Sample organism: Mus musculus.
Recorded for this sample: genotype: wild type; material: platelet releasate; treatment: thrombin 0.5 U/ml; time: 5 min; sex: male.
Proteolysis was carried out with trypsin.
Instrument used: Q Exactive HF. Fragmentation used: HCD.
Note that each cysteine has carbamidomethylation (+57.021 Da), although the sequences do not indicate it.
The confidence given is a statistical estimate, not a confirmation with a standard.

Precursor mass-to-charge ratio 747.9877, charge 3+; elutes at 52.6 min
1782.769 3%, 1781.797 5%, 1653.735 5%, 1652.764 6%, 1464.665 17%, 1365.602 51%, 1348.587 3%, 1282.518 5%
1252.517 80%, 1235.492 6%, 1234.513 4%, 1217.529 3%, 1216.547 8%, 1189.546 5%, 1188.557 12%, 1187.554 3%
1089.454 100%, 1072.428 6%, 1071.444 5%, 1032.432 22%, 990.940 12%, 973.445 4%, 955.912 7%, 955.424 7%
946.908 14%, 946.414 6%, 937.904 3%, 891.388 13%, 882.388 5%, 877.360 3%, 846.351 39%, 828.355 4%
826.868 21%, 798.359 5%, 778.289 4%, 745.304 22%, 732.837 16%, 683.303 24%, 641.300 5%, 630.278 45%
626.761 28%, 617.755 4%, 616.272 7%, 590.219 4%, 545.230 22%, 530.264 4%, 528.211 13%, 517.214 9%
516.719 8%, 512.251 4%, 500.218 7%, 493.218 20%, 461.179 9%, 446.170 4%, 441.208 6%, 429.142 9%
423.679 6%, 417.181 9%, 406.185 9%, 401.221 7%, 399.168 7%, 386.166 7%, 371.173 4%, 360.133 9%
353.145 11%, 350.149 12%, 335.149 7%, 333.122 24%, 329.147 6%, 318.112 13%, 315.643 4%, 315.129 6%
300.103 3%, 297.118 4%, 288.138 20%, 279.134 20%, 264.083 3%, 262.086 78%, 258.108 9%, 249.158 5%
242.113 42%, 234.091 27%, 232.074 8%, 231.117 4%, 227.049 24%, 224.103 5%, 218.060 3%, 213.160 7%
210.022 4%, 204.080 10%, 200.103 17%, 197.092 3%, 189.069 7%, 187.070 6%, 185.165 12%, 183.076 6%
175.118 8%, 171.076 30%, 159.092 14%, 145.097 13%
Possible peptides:
  TCAQEGMVLYGWTDHSACR	99%
Modified residues: only the fixed ones
Matched intensity: 74%
Cleavages seen: 17 of 18
Protein: von Willebrand factor (Vwf, Q8CIZ8)
Position in protein: 274-292
Precursor neutral mass: 2240.941 Da
Residues whose order the peaks leave open: T1-C2
What each peak is: 159.092 is immonium W; 175.118 is y1; 185.165 is int(VL-28); 187.070 is int(EG); 189.069 is int(GM); 200.103 is int(AQ); 204.080 is int(CA-28); 213.160 is int(VL); 231.117 is int(MV); 232.074 is int(CA); 234.091 is a2; 258.108 is int(QE); 262.086 is b2; 288.138 is int(GMV); 297.118 is int(QEG-18); 300.103 is int(EGM-18); 315.129 is int(QEG); 315.643 is y5^2; 318.112 is int(EGM); 329.147 is int(AQE); 333.122 is b3; 335.149 is y2; 360.133 is int(CAQ); 386.166 is int(AQEG); 401.221 is int(GMVL); 406.185 is y3; 417.181 is int(EGMV); 423.679 is y7^2; 446.170 is int(QEGM); 461.179 is b4; 493.218 is y4; 516.719 is y8^2; 545.230 is y9^2; 590.219 is b5; 617.755 is y10-18^2; 626.761 is y10^2; 630.278 is y5; 683.303 is y11^2; 732.837 is y12^2; 745.304 is y6; 778.289 is b7; 798.359 is y13^2; 826.868 is y14^2; 846.351 is y7; 877.360 is b8; 882.388 is y15-18^2; 891.388 is y15^2; 946.414 is y16-18^2; 946.908 is y16-17^2; 955.424 is y16^2; 990.940 is y17^2; 1032.432 is y8; 1071.444 is y9-18; 1072.428 is y9-17; 1089.454 is y9; 1234.513 is y10-18; 1235.492 is y10-17; 1252.517 is y10; 1365.602 is y11; 1464.665 is y12